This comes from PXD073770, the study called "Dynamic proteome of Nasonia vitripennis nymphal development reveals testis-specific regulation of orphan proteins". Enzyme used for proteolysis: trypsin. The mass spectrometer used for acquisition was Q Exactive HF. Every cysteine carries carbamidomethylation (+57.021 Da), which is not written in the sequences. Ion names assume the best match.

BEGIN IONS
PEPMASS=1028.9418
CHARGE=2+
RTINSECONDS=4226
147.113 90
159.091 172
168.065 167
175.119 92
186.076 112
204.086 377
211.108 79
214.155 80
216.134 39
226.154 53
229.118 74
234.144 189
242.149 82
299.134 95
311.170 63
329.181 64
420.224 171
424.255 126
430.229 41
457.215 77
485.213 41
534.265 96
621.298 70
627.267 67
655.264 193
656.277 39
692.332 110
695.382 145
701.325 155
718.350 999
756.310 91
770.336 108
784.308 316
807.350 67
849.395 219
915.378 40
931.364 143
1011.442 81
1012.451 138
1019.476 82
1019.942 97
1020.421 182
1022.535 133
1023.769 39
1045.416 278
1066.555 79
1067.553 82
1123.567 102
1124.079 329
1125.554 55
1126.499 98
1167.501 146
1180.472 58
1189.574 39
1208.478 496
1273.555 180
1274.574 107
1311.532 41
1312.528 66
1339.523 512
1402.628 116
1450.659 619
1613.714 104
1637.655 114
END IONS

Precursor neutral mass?
Multiplying (m/z − 1.00728) by 2 gives a neutral mass of 2055.869 Da.

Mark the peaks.
* 147.113 = y1
* 234.144 = y2
* 420.224 = y3
* 534.265 = y4
* 621.298 = y5
* 718.350 = y6
* 849.395 = y7
* 1012.451 = y8
* 1126.499 = y9
* 1273.555 = y10
* 770.336 = y12²⁺
* 229.118 = b2
* 655.264 = b6
* 784.308 = b7
* 931.364 = b8
* 1045.416 = b9
* 1208.478 = b10
* 1339.523 = b11
* 1637.655 = b14
* 216.134 = y2-H2O
* 701.325 = y6-NH3
* 211.108 = b2-H2O
* 627.267 = a6
* 756.310 = a7
* 1311.532 = a11
* 1019.942 = p-H2O²⁺
* 1020.421 = p-NH3²⁺
* 299.134 = int PSN
* 485.213 = int PSNW
* 159.091 = immonium W

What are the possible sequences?
  [Acetyl]-SVSSDHEFNYMPSNWSK (99%)

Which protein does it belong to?
Alpha/beta hydrolase fold-3 domain-containing protein (A0A7M7GFA3), residues 2 to 18.